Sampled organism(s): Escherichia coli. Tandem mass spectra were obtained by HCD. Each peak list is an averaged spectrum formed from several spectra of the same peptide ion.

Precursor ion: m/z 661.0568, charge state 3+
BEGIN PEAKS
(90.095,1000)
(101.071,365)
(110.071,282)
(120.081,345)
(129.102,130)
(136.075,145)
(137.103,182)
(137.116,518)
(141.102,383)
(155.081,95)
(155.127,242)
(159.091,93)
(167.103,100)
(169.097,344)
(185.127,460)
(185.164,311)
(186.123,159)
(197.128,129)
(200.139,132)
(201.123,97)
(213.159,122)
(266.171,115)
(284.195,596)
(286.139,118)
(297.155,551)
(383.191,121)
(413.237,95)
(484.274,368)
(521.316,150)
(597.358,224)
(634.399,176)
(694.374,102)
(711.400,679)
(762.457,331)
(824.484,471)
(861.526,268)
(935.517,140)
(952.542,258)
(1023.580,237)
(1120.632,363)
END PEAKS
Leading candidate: K[Label:13C(6)15N(2)]VVADIAGVPAQINIAEVR[Label:13C(6)15N(4)] (0.99)
Modified residues: a heavy SILAC label on K1 and a heavy SILAC label on R19 | Matched intensity: 62% | Bonds covered: 13 of 18 | Species: Escherichia coli
Annotated peaks:
BEGIN PEAKS
(90.095,1000) = ?
(101.071,365) = imm. Q
(110.071,282) = ?
(120.081,345) = ?
(129.102,130) = ?
(136.075,145) = ?
(137.103,182) = ?
(137.116,518) = ?
(141.102,383) = internal PA-28
(155.081,95) = ?
(155.127,242) = ?
(159.091,93) = ?
(167.103,100) = ?
(169.097,344) = internal PA
(185.127,460) = y1
(185.164,311) = ?
(186.123,159) = ?
(197.128,129) = internal VP
(200.139,132) = ?
(201.123,97) = ?
(213.159,122) = ?
(266.171,115) = ?
(284.195,596) = y2
(286.139,118) = internal VAD
(297.155,551) = internal PAQ
(383.191,121) = ?
(413.237,95) = y3
(484.274,368) = y4
(521.316,150) = b5
(597.358,224) = y5
(634.399,176) = b6
(694.374,102) = y6-17
(711.400,679) = y6
(762.457,331) = b8
(824.484,471) = y7
(861.526,268) = b9
(935.517,140) = y8-17
(952.542,258) = y8
(1023.580,237) = y9
(1120.632,363) = y10
END PEAKS